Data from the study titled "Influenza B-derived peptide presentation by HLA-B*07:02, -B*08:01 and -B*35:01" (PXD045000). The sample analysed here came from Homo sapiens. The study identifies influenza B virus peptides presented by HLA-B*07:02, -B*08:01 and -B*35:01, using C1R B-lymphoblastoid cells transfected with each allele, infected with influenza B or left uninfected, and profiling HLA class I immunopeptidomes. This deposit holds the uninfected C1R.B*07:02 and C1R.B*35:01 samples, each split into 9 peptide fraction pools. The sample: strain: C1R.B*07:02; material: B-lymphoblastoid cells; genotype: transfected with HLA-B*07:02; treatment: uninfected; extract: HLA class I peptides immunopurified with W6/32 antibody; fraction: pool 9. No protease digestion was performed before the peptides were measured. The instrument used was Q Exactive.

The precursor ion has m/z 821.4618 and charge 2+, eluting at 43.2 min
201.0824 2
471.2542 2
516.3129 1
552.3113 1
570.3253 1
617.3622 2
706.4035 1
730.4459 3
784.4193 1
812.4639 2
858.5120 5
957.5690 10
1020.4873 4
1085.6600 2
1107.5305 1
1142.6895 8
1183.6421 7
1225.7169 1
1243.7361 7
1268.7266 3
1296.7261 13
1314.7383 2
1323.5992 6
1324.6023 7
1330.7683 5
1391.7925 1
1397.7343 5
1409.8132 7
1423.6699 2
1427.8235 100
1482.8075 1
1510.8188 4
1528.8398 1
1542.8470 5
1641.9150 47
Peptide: VDPSTGKVQLTRDII, almost certain, 99%
PTMs: none
Formula: C71H124N20O24
Calculated mass: 1640.9097 Da
Explained intensity: 80%
Backbone bonds with an ion: 13 of 14
Protein: Synaptotagmin-11 (SYT11, Q9BT88)
Protein positions: 268-282
Taxon: Homo sapiens
Stretches of unproven order: R12-D13
Annotated peaks:
201.0824 2 unassigned
471.2542 2 internal PSTGK
516.3129 1 y4
552.3113 1 unassigned
570.3253 1 internal PSTGKV
617.3622 2 y5
706.4035 1 unassigned
730.4459 3 y6
784.4193 1 b8
812.4639 2 prec-H2O++
858.5120 5 y7
957.5690 10 y8
1020.4873 4 unassigned
1085.6600 2 y9
1107.5305 1 unassigned
1142.6895 8 y10
1183.6421 7 unassigned
1225.7169 1 y11-H2O
1243.7361 7 y11
1268.7266 3 unassigned
1296.7261 13 unassigned
1314.7383 2 unassigned
1323.5992 6 unassigned
1324.6023 7 unassigned
1330.7683 5 y12
1391.7925 1 unassigned
1397.7343 5 b13
1409.8132 7 y13-H2O
1423.6699 2 unassigned
1427.8235 100 y13
1482.8075 1 unassigned
1510.8188 4 b14
1528.8398 1 unassigned
1542.8470 5 y14
1641.9150 47 prec